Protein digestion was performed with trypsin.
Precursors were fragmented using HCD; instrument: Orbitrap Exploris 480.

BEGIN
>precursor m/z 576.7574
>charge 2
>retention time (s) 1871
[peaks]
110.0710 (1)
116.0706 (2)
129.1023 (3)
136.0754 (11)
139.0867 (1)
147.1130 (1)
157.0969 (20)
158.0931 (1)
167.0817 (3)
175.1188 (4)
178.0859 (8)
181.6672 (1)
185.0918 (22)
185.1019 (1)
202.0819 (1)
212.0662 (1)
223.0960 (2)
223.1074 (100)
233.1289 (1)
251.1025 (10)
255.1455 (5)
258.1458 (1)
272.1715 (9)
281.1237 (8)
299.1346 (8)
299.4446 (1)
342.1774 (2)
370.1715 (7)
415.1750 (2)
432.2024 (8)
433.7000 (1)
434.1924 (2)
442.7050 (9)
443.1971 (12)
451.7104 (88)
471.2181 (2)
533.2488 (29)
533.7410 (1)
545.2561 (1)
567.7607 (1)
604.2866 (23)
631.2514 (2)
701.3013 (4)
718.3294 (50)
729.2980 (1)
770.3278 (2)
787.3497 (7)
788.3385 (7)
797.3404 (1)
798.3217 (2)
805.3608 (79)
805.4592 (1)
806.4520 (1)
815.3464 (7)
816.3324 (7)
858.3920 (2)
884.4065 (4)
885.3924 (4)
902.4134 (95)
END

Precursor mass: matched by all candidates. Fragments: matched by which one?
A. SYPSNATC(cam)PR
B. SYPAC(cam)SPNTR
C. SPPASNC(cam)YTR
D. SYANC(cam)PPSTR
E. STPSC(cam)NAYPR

A. Count the b and y ions that match: 10 for A, 6 for B, 3 for C, 5 for D and 4 for E.

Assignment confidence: 99%
Fragment matches:
* 136.0754 = imm(Y)
* 157.0969 = PS-CO internal
* 158.0931 = y1-NH3
* 167.0817 = PS-H2O internal
* 175.1188 = y1
* 185.0918 = PS internal
* 202.0819 = SN internal
* 223.1074 = a2
* 251.1025 = b2
* 255.1455 = y2-NH3
* 272.1715 = y2
* 281.1237 = PSN-H2O internal
* 299.1346 = PSN internal
* 370.1715 = PSNA internal
* 415.1750 = y3-NH3
* 432.2024 = y3
* 442.7050 = y8-H2O²⁺
* 443.1971 = y8-NH3²⁺
* 451.7104 = y8²⁺
* 471.2181 = PSNAT internal
* 533.2488 = y4
* 604.2866 = y5
* 631.2514 = PSNATC(cam) internal
* 701.3013 = y6-NH3
* 718.3294 = y6
* 787.3497 = y7-H2O
* 788.3385 = y7-NH3
* 805.3608 = y7
* 884.4065 = y8-H2O
* 885.3924 = y8-NH3
* 902.4134 = y8